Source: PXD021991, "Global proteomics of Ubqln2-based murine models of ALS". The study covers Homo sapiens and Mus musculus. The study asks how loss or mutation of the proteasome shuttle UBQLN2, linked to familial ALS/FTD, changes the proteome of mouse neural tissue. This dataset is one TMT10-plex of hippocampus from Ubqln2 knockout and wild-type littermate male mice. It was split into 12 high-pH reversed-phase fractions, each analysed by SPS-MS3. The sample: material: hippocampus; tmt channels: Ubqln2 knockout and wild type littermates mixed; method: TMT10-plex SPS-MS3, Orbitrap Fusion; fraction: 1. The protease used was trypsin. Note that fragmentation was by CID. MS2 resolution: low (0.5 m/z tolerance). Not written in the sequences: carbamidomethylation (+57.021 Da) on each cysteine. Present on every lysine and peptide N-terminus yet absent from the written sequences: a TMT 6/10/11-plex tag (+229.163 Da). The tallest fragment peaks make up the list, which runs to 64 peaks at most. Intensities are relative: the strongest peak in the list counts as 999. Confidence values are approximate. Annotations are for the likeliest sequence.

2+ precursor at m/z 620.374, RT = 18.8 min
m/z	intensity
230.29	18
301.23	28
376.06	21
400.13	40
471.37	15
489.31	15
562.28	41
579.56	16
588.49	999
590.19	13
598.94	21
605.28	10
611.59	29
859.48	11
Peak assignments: y1 +K (376.06) | y2 +L (489.31) | y3 +V (588.49) | p-H2O^2+ (611.59)
First choice: SM[Oxidation]STVLK
Posterior probability: 35%
Could also be: SM[Oxidation]STVIK (prob. 35%)
Observed mass: 1238.733 Da